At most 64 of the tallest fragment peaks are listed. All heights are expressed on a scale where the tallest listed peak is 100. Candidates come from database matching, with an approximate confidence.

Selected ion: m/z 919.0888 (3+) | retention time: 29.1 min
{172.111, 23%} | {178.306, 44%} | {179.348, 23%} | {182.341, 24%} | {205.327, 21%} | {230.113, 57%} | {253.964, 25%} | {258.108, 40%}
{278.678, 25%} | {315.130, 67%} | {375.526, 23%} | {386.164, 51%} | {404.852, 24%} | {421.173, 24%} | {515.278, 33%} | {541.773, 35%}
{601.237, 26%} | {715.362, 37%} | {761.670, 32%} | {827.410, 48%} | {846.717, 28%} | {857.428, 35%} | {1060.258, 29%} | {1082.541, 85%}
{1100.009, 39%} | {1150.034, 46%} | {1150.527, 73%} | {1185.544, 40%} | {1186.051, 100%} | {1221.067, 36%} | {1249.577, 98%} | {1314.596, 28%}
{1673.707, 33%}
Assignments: [(230.113, "a2"), (258.108, "b2"), (315.130, "b3"), (386.164, "b4"), (515.278, "y5"), (541.773, "y11^2"), (715.362, "y7"), (857.428, "y9"), (1082.541, "y11"), (1150.034, "y22^2"), (1150.527, "y22^2 13C"), (1185.544, "y23^2"), (1186.051, "y23^2 13C"), (1221.067, "y24^2"), (1249.577, "y25^2"), (1673.707, "b16")]
Candidate sequences:
  (cam)-AEGAATEEEGTPKESEPQAAAEPAEAK	0.30
  AE(cam)GAATEEEGTPKESEPQAAAEPAEAK	0.05
Same sequence; the site is what is uncertain.
Neutral mass: 2754.245 Da

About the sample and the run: Sample organism: Homo sapiens. Exploratory study of the proteome of neuromelanin granules and the surrounding substantia nigra tissue, isolated by laser microdissection from post-mortem brains of dementia with Lewy bodies cases and healthy controls. Global label-free data-dependent proteomics was validated by targeted parallel reaction monitoring. Enzyme: trypsin. The measurements used Orbitrap Fusion Lumos as the mass spectrometer and HCD for fragmentation.